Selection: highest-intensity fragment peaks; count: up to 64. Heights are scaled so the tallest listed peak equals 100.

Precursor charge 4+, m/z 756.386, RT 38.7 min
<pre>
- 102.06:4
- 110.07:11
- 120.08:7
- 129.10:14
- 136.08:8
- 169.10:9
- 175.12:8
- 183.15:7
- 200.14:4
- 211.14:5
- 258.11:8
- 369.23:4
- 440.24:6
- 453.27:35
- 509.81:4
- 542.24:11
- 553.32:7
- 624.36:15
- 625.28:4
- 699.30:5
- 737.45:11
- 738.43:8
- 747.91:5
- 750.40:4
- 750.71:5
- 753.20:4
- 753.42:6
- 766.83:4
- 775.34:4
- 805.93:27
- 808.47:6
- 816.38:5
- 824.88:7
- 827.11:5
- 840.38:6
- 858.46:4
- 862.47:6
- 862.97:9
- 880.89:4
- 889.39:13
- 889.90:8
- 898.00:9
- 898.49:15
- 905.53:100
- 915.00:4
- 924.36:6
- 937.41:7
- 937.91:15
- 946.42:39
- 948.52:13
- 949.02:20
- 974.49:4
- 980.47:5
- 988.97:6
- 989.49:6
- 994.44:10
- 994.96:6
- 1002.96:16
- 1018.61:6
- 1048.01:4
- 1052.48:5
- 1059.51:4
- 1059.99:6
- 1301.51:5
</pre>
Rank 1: QFMDRMDKPDVDAVENILPAIALHQR 0.99
Theoretical neutral mass: 3021.5164 Da
Share of listed intensity explained: 60%
Organism: Akkermansia muciniphila
Precursor neutral mass: 3021.515 Da
Order taken from the database: Q1-D7, P9-A13, H24-Q25
Assignments:
<pre>
- 102.06:4 Imm-E
- 110.07:11 Imm-H
- 120.08:7 Imm-F
- 129.10:14 unassigned
- 136.08:8 unassigned
- 169.10:9 int. PA
- 175.12:8 y1+
- 183.15:7 int. LP-CO
- 200.14:4 unassigned
- 211.14:5 int. LP
- 258.11:8 unassigned
- 369.23:4 y6++
- 440.24:6 y3+
- 453.27:35 y8++
- 509.81:4 y9++
- 542.24:11 unassigned
- 553.32:7 y4+
- 624.36:15 y5+
- 625.28:4 unassigned
- 699.30:5 unassigned
- 737.45:11 y6+
- 738.43:8 unassigned
- 747.91:5 unassigned
- 750.40:4 unassigned
- 750.71:5 unassigned
- 753.20:4 unassigned
- 753.42:6 unassigned
- 766.83:4 b13-NH3++
- 775.34:4 b13++
- 805.93:27 unassigned
- 808.47:6 y7+
- 816.38:5 unassigned
- 824.88:7 b14++
- 827.11:5 unassigned
- 840.38:6 unassigned
- 858.46:4 unassigned
- 862.47:6 unassigned
- 862.97:9 unassigned
- 880.89:4 b15-NH3++
- 889.39:13 b15++
- 889.90:8 unassigned
- 898.00:9 unassigned
- 898.49:15 unassigned
- 905.53:100 y8+
- 915.00:4 unassigned
- 924.36:6 b7+
- 937.41:7 b16-H2O++
- 937.91:15 b16-NH3++
- 946.42:39 b16++
- 948.52:13 unassigned
- 949.02:20 unassigned
- 974.49:4 unassigned
- 980.47:5 unassigned
- 988.97:6 unassigned
- 989.49:6 unassigned
- 994.44:10 b17-NH3++
- 994.96:6 unassigned
- 1002.96:16 b17++
- 1018.61:6 y9+
- 1048.01:4 unassigned
- 1052.48:5 b8+
- 1059.51:4 b18++
- 1059.99:6 unassigned
- 1301.51:5 unassigned
</pre>

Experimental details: Species of origin: Akkermansia muciniphila ATCC BAA-835. Recorded for this sample: strain: MucT (ATCC BAA-835); material: cells; medium: basal medium; treatment: vehicle control; time: 12 h. Digestion of the proteins employed trypsin. Measured on Orbitrap Exploris 480 (HCD).